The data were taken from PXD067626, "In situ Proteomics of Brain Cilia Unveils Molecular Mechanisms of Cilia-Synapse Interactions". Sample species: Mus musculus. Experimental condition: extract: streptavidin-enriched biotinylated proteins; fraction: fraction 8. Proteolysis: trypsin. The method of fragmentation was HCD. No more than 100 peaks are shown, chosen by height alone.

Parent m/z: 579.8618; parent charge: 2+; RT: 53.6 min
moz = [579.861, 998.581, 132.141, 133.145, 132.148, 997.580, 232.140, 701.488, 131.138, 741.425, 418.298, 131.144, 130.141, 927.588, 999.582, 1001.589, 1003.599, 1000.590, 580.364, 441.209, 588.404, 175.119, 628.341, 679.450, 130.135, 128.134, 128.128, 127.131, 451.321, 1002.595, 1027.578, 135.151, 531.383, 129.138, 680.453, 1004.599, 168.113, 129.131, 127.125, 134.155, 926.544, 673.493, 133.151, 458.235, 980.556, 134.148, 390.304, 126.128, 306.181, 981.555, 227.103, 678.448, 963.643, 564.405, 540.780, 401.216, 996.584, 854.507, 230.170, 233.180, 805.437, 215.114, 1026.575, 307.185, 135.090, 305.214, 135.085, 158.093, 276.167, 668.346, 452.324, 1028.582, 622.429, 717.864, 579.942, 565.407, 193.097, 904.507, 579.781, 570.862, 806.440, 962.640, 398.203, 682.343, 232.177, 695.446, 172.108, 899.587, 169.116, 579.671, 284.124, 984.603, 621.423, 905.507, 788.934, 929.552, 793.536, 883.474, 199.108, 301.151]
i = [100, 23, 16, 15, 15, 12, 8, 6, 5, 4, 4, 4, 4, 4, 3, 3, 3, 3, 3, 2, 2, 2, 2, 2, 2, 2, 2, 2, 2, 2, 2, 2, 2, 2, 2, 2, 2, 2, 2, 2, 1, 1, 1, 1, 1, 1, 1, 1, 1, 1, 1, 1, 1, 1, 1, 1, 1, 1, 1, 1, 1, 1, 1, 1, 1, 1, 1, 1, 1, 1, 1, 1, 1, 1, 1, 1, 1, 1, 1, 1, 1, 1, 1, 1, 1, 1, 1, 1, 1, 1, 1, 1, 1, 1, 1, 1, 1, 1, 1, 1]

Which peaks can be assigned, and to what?
175.119 y1, 232.140 y2, 458.235 y4, 628.341 y6, 741.425 y7, 418.298 b1, 531.383 b2, 588.404 b3, 701.488 b4, 927.588 b6, 984.603 b7, 158.093 y1-NH3, 215.114 y2-NH3, 441.209 y4-NH3, 390.304 a1, 673.493 a4, 899.587 a6, 570.862 prec-H2O++, 579.861 prec++, 284.124 PEG internal, 305.214 tag ion, 126.128 reporter, 127.125 reporter, 127.131 reporter, 128.128 reporter, 128.134 reporter, 129.131 reporter, 129.138 reporter, 130.135 reporter, 130.141 reporter, 131.138 reporter, 131.144 reporter, 132.141 reporter, 132.148 reporter, 133.145 reporter, 133.151 reporter, 134.148 reporter, 134.155 reporter, 135.151 reporter, 580.364 prec++ isotope

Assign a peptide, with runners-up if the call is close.
[TMTpro]-LIGLPEGR
Confidence in the match: 0.95
Close rivals: none

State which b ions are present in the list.
b1, b2, b3, b4, b6 and b7.

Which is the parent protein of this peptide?
HECT-type E3 ubiquitin transferase (Herc1, E9PZP8), residues 4266 to 4273; it is shared, with other genes numbering 1.